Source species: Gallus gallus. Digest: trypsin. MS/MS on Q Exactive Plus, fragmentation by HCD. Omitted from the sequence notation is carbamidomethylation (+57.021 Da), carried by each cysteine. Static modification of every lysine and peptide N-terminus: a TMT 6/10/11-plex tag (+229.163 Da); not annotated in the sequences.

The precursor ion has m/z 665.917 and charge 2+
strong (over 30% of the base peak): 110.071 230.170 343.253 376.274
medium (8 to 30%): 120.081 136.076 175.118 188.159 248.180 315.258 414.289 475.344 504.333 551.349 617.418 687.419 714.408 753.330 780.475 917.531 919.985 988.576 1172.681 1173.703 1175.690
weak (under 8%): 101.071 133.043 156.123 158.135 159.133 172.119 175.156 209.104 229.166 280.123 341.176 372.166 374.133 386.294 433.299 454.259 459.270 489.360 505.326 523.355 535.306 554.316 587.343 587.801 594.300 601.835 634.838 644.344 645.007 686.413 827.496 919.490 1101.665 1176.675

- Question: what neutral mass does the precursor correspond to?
  1329.819 Da = 2 × (m/z − 1.00728).

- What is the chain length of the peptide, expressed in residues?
  Residue count: 7.

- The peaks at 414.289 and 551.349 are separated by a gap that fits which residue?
  Gap of 137.060 observed, consistent with residue mass 137.059 for histidine (H).

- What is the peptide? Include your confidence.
  LAHYLQK, probability 99%

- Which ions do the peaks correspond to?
  * 101.071 = imm(Q)
* 110.071 = imm(H)
* 136.076 = imm(Y)
* 209.104 = internal-AH
* 230.170 = intact tag
* 315.258 = a1
* 343.253 = b1
* 372.166 = internal-AHY
* 376.274 = y1
* 386.294 = a2
* 414.289 = b2
* 459.270 = y5^2
* 504.333 = y2
* 523.355 = a3
* 551.349 = b3
* 617.418 = y3
* 686.413 = a4
* 714.408 = b4
* 780.475 = y4
* 827.496 = b5
* 917.531 = y5
* 988.576 = y6

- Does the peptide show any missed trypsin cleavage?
  The peptide contains none.

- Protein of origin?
  CTP synthase (CTPS1, A0A8V0YQ26), residues 607 to 613.